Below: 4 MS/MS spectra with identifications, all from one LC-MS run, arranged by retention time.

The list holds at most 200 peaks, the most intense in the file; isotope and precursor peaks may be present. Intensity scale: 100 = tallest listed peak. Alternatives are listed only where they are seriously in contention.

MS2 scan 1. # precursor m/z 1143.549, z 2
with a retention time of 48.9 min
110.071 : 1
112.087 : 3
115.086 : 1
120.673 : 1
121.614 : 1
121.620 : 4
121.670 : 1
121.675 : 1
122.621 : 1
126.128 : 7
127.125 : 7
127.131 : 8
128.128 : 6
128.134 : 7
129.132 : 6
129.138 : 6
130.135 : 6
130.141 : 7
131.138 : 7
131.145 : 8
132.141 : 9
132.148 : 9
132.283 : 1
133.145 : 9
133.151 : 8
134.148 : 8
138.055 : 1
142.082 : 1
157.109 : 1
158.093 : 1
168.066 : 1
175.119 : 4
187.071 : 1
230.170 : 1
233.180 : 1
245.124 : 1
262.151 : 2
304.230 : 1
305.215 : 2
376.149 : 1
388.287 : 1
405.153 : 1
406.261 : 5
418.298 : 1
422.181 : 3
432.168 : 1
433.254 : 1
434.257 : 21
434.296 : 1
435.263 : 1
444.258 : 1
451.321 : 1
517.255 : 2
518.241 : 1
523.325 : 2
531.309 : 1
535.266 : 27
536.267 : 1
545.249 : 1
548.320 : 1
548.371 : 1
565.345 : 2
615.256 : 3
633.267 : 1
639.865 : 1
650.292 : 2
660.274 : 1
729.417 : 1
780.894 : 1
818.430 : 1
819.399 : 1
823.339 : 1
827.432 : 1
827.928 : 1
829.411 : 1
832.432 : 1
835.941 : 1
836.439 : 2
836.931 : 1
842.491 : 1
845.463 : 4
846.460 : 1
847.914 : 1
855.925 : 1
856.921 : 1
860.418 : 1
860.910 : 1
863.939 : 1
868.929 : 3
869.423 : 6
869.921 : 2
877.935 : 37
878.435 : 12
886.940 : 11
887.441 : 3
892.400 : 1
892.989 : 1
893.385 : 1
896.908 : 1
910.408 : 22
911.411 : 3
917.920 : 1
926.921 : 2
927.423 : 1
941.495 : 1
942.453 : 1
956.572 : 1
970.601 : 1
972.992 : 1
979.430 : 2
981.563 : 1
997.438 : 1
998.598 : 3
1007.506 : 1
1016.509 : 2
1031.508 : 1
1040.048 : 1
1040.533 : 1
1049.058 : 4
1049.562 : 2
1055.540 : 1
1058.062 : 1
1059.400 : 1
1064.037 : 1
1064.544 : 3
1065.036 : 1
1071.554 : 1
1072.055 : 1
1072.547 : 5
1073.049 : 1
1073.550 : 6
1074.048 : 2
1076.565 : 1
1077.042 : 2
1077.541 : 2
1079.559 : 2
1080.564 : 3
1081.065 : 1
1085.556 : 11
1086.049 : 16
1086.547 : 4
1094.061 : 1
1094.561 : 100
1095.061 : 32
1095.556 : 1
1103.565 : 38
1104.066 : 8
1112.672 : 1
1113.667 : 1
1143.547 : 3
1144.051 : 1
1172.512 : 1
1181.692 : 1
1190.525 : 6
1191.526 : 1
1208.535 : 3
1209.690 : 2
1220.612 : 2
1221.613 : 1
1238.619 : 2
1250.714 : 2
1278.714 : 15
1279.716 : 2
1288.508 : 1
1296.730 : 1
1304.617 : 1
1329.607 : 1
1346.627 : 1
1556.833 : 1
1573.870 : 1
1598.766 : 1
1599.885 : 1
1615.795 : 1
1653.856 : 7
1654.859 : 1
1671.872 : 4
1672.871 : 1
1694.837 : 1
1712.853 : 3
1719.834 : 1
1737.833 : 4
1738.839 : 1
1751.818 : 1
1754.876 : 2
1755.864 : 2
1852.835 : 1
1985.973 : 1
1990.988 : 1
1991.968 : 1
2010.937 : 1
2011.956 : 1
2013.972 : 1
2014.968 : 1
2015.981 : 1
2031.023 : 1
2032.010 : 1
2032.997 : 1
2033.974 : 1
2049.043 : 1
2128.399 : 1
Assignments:
175.12: y1 +R
262.15: y2 +S
422.18: y3 +C[+57.0215]
535.27: y4 +L
650.29: y5 +D
910.41: y7 +PY
1288.51: y10 +PNS[+79.9663]
1852.84: y15
926.92: y15^2+
434.26: b1 +[+304.2071]-E
531.31: b2 +P
729.42: b4 +PT
842.49: b5 +I
998.60: b6 +R
1209.69: b8 +PN
1751.82: b12
157.11: y1-H2O
158.09: y1-NH3
245.12: y2-NH3
405.15: y3-NH3
517.26: y4-H2O
518.24: y4-NH3
633.27: y5-NH3
892.40: y7-H2O
893.39: y7-NH3
979.43: y8-H3PO4
1059.40: y8-H2O
1190.53: y10-H3PO4
1346.63: y11-H3PO4
829.41: y14-H3PO4^2+
1754.88: y15-H3PO4
877.94: y15-H3PO4^2+
917.92: y15-H2O^2+
981.56: b6-NH3
1278.71: b9-H3PO4
639.87: b9-H3PO4^2+
1653.86: b12-H3PO4
827.43: b12-H3PO4^2+
1007.51: b15-H3PO4^2+
406.26: a1
970.60: a6
1181.69: a8
1094.56: precursor-H3PO4^2+
1143.55: precursor^2+
376.15: int. PYD
565.35: int. PPTIR
112.09: imm(R-NH3)
305.22: tag ion
126.13: reporter
127.13: reporter
127.13: reporter
128.13: reporter
128.13: reporter
129.13: reporter
129.14: reporter
130.14: reporter
130.14: reporter
131.14: reporter
131.15: reporter
132.14: reporter
132.15: reporter
133.15: reporter
133.15: reporter
134.15: reporter
435.26: b1 isotope
536.27: y4 isotope
827.93: b12-H3PO4^2+ isotope
878.44: y15-H3PO4^2+ isotope
911.41: y7 isotope
927.42: y15^2+ isotope
1095.06: precursor-H3PO4^2+ isotope
1095.56: precursor-H3PO4^2+ 2nd isotope
1144.05: precursor^2+ isotope
1191.53: y10-H3PO4 isotope
1279.72: b9-H3PO4 isotope
1654.86: b12-H3PO4 isotope
1755.86: y15-H3PO4 isotope
Proposed sequence: [+304.2071]-EPPTIRPNS[+79.9663]PYDLC[+57.0215]SR
ID confidence: confident

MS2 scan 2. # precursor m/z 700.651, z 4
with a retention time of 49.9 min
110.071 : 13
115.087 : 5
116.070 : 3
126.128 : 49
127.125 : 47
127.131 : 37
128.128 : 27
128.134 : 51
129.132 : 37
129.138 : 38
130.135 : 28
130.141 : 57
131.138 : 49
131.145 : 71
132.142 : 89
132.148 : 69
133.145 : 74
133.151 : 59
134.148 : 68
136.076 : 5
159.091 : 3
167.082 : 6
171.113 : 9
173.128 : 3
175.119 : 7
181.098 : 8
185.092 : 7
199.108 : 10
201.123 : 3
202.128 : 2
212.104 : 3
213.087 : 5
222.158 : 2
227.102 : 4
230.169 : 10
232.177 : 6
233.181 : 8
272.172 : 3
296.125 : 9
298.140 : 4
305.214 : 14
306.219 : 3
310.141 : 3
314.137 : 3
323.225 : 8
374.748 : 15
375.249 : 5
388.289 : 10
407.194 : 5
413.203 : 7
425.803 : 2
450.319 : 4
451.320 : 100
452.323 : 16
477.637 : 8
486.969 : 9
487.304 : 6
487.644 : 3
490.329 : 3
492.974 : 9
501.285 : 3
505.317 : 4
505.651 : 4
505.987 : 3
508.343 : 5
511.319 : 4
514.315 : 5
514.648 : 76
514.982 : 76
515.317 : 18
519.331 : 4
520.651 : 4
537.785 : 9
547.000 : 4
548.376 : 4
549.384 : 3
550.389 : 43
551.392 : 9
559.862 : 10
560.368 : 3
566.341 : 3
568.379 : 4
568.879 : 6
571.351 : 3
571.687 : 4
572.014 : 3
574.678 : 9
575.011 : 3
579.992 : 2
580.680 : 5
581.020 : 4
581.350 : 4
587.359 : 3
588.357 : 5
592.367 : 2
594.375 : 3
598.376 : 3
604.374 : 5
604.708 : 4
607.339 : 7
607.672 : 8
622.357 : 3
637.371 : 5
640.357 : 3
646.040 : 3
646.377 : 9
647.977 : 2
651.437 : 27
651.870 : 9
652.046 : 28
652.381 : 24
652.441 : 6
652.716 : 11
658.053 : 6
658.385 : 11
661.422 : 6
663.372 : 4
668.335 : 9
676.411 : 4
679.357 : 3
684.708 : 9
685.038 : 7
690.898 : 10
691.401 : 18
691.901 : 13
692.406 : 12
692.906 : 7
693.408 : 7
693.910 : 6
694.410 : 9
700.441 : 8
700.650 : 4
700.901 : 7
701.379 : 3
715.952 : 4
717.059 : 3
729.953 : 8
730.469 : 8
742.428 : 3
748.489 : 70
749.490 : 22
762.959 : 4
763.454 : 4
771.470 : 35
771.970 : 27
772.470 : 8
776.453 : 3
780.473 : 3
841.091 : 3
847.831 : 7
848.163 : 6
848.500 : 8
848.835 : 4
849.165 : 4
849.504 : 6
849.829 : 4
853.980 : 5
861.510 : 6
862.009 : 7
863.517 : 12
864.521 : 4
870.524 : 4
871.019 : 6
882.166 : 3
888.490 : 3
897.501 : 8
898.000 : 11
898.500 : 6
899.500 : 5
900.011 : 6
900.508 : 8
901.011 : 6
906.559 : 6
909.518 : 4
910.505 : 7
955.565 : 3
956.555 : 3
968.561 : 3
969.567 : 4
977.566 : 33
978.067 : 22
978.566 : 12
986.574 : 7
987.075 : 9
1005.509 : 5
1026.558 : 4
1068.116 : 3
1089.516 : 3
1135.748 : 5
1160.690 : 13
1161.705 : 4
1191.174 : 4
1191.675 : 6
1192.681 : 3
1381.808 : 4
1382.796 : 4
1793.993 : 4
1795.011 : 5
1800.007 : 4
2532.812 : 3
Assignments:
451.32: y1 +K[+304.2071]
550.39: y2 +V
651.44: y3 +T
748.49: y4 +P
374.75: y4^2+
863.52: y5 +D
1160.69: y8 +PTV
425.80: b2^2+ +[+304.2071]-K[+304.2071]L
490.33: b3^2+ +E
1135.75: b4 +R
568.38: b4^2+
729.95: b7^2+ +PPE
486.97: b7^3+
1026.56: b12^2+
684.71: b12^3+
717.06: b13^3+ +P
559.86: b4-NH3^2+
771.47: b8-H3PO4^2+
870.52: b10-H3PO4^2+
910.51: b10-H2O^2+
977.57: b12-H3PO4^2+
700.65: precursor^4+
171.11: int. PT-CO
173.13: int. TV-CO
181.10: int. PT-H2O
185.09: int. DP-CO
199.11: int. PT
201.12: int. TV
213.09: int. DP
227.10: int. PE
296.13: int. DPT-H2O
314.14: int. DPT
413.20: int. PTVD
305.21: tag ion
126.13: reporter
127.13: reporter
127.13: reporter
128.13: reporter
128.13: reporter
129.13: reporter
129.14: reporter
130.14: reporter
130.14: reporter
131.14: reporter
131.15: reporter
132.14: reporter
132.15: reporter
133.15: reporter
133.15: reporter
134.15: reporter
306.22: tag ion isotope
375.25: y4^2+ isotope
452.32: y1 isotope
487.30: b7^3+ isotope
551.39: y2 isotope
560.37: b4-NH3^2+ isotope
685.04: b12^3+ isotope
700.90: precursor^4+ isotope
749.49: y4 isotope
771.97: b8-H3PO4^2+ isotope
772.47: b8-H3PO4^2+ 2nd isotope
864.52: y5 isotope
871.02: b10-H3PO4^2+ isotope
978.07: b12-H3PO4^2+ isotope
978.57: b12-H3PO4^2+ 2nd isotope
Proposed sequence: [+304.2071]-K[+304.2071]LERPPET[+79.9663]PTVDPTVK[+304.2071]
ID confidence: confident

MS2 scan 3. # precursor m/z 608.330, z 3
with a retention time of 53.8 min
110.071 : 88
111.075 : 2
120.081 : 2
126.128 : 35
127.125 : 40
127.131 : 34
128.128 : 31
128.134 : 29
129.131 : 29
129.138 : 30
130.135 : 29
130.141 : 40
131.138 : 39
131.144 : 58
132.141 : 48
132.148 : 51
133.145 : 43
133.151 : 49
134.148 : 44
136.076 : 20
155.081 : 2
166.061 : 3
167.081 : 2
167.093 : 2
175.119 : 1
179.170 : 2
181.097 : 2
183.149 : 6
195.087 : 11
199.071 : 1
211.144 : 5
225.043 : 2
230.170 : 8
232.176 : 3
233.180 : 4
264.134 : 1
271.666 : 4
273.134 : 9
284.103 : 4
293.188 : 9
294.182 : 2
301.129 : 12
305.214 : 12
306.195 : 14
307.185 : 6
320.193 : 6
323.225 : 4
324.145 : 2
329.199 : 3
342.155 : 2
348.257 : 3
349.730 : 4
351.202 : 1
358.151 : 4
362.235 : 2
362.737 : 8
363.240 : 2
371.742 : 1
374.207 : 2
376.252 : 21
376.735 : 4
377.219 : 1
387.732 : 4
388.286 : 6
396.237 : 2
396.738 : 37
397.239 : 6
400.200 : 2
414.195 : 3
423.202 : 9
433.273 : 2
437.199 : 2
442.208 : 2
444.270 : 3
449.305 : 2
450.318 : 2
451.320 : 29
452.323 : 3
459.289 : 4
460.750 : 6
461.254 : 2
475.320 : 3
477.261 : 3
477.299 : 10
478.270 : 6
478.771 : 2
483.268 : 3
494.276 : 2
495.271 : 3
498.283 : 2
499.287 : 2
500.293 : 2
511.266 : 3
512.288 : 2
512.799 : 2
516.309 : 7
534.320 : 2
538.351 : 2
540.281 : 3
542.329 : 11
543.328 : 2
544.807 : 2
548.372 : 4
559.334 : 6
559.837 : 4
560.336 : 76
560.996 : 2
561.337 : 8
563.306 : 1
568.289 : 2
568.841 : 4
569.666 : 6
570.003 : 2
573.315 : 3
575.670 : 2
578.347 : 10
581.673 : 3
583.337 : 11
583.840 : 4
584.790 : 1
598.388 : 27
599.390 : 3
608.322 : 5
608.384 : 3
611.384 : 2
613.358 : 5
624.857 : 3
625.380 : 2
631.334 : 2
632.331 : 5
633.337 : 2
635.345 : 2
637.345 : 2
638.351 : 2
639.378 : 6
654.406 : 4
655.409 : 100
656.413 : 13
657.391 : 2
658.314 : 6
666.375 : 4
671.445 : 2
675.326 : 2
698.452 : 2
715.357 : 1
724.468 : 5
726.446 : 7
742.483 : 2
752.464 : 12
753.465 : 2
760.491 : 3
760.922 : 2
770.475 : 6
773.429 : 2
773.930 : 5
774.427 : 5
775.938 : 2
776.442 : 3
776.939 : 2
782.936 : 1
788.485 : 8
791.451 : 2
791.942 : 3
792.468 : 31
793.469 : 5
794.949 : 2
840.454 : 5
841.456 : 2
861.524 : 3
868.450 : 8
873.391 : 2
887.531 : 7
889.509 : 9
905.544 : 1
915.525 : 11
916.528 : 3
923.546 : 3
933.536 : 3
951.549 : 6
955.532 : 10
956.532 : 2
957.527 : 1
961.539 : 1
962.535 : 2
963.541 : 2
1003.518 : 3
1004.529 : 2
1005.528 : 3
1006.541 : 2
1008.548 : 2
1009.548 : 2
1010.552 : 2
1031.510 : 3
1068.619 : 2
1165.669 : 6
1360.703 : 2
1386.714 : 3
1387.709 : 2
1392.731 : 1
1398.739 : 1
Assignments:
451.32: y1 +K[+304.2071]
598.39: y2 +F
655.41: y3 +G
792.47: y4 +H
396.74: y4^2+
955.53: y5 +Y
478.27: y5^2+
1068.62: y6 +L
1165.67: y7 +P
583.34: y7^2+
376.25: b1 +[+304.2071]-A
477.30: b2 +T
658.31: b3 +T[+79.9663]
868.45: b5 +PL
1031.51: b6 +Y
584.79: b7^2+ +H
624.86: y8-H3PO4^2+
715.36: y9-H2O^2+
459.29: b2-H2O
560.34: b3-H3PO4
657.39: b4-H3PO4
770.48: b5-H3PO4
933.54: b6-H3PO4
348.26: a1
449.31: a2
840.45: a5
1003.52: a6
575.67: precursor-H3PO4^3+
167.09: int. HG-CO
183.15: int. PL-CO
195.09: int. HG
211.14: int. PL
273.13: int. YH-CO
301.13: int. YH
342.16: int. HGF
358.15: int. YHG
374.21: int. PLY
511.27: int. PLYH
568.29: int. PLYHG
110.07: imm(H)
120.08: imm(F)
136.08: imm(Y)
305.21: tag ion
126.13: reporter
127.13: reporter
127.13: reporter
128.13: reporter
128.13: reporter
129.13: reporter
129.14: reporter
130.14: reporter
130.14: reporter
131.14: reporter
131.14: reporter
132.14: reporter
132.15: reporter
133.15: reporter
133.15: reporter
134.15: reporter
111.08: imm(H) isotope
397.24: y4^2+ isotope
452.32: y1 isotope
478.77: y5^2+ isotope
561.34: b3-H3PO4 isotope
583.84: y7^2+ isotope
599.39: y2 isotope
656.41: y3 isotope
793.47: y4 isotope
841.46: a5 isotope
956.53: y5 isotope
1004.53: a6 isotope
Proposed sequence: [+304.2071]-ATT[+79.9663]PLYHGFK[+304.2071]
ID confidence: confident

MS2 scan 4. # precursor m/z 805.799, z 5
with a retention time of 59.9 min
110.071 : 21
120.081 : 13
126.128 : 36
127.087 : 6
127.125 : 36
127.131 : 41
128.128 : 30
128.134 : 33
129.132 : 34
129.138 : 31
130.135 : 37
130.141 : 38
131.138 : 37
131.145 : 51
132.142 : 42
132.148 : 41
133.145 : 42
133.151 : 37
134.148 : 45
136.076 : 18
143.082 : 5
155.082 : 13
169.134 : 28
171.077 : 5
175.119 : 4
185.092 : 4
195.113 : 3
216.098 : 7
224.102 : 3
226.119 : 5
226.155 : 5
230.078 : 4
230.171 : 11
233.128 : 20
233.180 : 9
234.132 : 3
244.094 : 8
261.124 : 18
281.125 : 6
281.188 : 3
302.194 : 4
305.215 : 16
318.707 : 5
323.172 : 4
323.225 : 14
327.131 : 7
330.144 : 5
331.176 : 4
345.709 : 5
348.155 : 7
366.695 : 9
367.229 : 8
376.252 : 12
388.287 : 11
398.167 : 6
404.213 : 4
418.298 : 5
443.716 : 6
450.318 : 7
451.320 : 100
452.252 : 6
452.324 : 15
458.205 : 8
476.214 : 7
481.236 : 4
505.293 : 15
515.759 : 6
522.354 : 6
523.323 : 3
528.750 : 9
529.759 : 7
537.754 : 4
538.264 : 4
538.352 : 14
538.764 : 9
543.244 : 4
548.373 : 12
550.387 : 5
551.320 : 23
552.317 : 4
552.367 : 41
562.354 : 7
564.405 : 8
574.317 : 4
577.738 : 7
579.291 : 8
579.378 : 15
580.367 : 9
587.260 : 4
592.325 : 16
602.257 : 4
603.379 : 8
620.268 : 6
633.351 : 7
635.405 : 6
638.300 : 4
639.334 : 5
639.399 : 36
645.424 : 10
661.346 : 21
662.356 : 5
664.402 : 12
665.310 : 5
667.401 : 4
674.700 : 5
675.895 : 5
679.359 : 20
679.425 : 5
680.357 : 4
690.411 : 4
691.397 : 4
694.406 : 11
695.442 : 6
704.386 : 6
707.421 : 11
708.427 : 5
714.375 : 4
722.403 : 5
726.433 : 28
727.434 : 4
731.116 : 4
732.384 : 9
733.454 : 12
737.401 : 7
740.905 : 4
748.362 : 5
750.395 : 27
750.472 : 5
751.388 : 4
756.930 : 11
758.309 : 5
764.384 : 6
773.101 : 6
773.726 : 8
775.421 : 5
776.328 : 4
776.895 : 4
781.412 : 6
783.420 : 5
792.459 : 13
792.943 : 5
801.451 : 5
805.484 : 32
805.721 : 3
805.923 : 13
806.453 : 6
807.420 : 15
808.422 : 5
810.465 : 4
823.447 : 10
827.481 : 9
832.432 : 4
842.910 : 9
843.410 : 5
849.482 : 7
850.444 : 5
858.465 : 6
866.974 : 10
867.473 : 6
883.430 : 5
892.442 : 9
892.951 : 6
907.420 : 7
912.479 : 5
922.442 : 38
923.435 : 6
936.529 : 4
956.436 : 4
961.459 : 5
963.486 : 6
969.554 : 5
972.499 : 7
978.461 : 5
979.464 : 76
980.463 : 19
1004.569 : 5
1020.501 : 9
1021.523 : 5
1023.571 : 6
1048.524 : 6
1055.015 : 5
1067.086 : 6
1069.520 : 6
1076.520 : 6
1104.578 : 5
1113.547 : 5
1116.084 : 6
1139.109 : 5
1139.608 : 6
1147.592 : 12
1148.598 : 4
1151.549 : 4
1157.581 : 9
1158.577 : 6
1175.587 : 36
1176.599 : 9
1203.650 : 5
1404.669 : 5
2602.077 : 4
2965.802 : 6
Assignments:
451.32: y1 +K[+304.2071]
552.37: y2 +T
639.40: y3 +S
726.43: y4 +S
827.48: y5 +T
969.55: y7 +AA
850.44: y13^2+
972.50: y15^2+ +IM
1116.08: y18^2+ +SSL
376.25: b1 +[+304.2071]-A
505.29: b2 +E
592.33: b3 +S
679.36: b4 +S
750.40: b5 +A
807.42: b6 +G
922.44: b7 +D
979.46: b8 +G
1076.52: b9 +P
1175.59: b10 +V
801.45: y13-H3PO4^2+
866.97: y14-H3PO4^2+
963.49: y15-H2O^2+
1023.57: y17-H3PO4^2+
1067.09: y18-H3PO4^2+
1139.11: y20-H3PO4^2+
574.32: b3-H2O
661.35: b4-H2O
732.38: b5-H2O
961.46: b8-H2O
1157.58: b10-H2O
722.40: a5
1048.52: a9
1147.59: a10
127.09: int. GP-CO
143.08: int. AA
155.08: int. GP
216.10: int. SQ
230.08: int. GDG
233.13: int. PY-CO
244.09: int. AGD
261.12: int. PY
327.13: int. GDGP
330.14: int. PYS-H2O
348.16: int. PYS
476.21: int. PYSQ
620.27: int. PYSQGS
136.08: imm(Y)
305.22: tag ion
126.13: reporter
127.13: reporter
127.13: reporter
128.13: reporter
128.13: reporter
129.13: reporter
129.14: reporter
130.14: reporter
130.14: reporter
131.14: reporter
131.15: reporter
132.14: reporter
132.15: reporter
133.15: reporter
133.15: reporter
134.15: reporter
234.13: int. PY-CO isotope
452.32: y1 isotope
680.36: b4 isotope
727.43: y4 isotope
808.42: b6 isotope
867.47: y14-H3PO4^2+ isotope
980.46: b8 isotope
1139.61: y20-H3PO4^2+ isotope
1148.60: a10 isotope
1158.58: b10-H2O isotope
1176.60: b10 isotope
Proposed sequence: [+304.2071]-AESSAGDGPVPYSQGSSSLIMPRPNS[+79.9663]VAATSSTK[+304.2071]
ID confidence: confident

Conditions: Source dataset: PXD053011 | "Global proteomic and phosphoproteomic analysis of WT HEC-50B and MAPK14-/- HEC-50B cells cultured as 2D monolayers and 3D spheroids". The sample is from Homo sapiens. Conditions of this sample: strain: HEC-50B; material: cells; time: 12 days culture; extract: phosphopeptides (Fe-NTA enrichment); mixed conditions: wild type and MAPK14 knockout, 2D monolayer and 3D spheroid; fraction: 1. Digested with trypsin. Fragmentation by HCD; spectra measured on Orbitrap Exploris 480.